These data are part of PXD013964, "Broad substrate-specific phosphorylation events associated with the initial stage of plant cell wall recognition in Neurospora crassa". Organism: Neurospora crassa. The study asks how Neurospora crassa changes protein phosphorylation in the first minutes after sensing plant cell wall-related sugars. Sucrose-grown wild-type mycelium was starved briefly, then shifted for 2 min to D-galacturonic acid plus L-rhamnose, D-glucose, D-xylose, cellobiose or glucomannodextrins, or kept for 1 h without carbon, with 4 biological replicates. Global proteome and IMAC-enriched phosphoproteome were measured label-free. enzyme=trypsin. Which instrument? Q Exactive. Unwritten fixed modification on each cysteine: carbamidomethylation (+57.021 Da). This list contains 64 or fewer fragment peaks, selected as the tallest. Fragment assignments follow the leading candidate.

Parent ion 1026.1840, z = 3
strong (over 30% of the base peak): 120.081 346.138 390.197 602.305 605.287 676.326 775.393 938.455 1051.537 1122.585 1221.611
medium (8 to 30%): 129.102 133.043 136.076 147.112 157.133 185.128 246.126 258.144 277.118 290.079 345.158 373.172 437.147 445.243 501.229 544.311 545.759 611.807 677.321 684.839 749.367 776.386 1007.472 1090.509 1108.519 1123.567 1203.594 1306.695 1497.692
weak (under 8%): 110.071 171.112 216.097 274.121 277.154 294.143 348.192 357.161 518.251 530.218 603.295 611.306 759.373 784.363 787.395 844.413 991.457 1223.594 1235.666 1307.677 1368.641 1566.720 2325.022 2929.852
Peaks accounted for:
- y1, 147.112
- y3, 390.197
- y4, 518.251
- y5, 605.287
- y6, 676.326
- y7, 775.393
- y8, 938.455
- y9, 1051.537
- y10, 1122.585
- y11, 1235.666
- y12, 1306.695
- b4, 445.243
- b5, 544.311
- b8, 787.395
- b9, 844.413
- b10, 1007.472
- b11, 1108.519
- b12, 1221.611
- y1-H2O, 129.102
- y2-H2O, 258.144
- y3-NH3, 373.172
- y4-NH3, 501.229
- y5-H2O 2+, 294.143
- b11-H2O, 1090.509
- b12-H2O, 1203.594
- internal IA-CO, 157.133
- internal VA, 171.112
- internal IA, 185.128
- internal SQ, 216.097
- internal CI-CO, 246.126
- internal CI, 274.121
- internal FE, 277.118
- internal IY, 277.154
- internal EC, 290.079
- internal CIA, 345.158
- internal TFV, 348.192
- internal FEC, 437.147
- imm. F, 120.081
- imm. C(cam), 133.043
- imm. Y, 136.076
Best hit: VPTFVGADGYTLFECIAIAIYVASQNEK [almost certain, 98%]
Modifications: only the fixed ones
Calculated monoisotopic mass: 3075.5263 Da
Error: +1.2 ppm
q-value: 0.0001
From protein: Elongation factor 1-gamma (NCU03826, Q7S7R7)
Taxon: Neurospora crassa
Observed mass: 3075.530 Da
Stretches of unproven order: V1-F4, G6-D8, F13-I16, N26-E27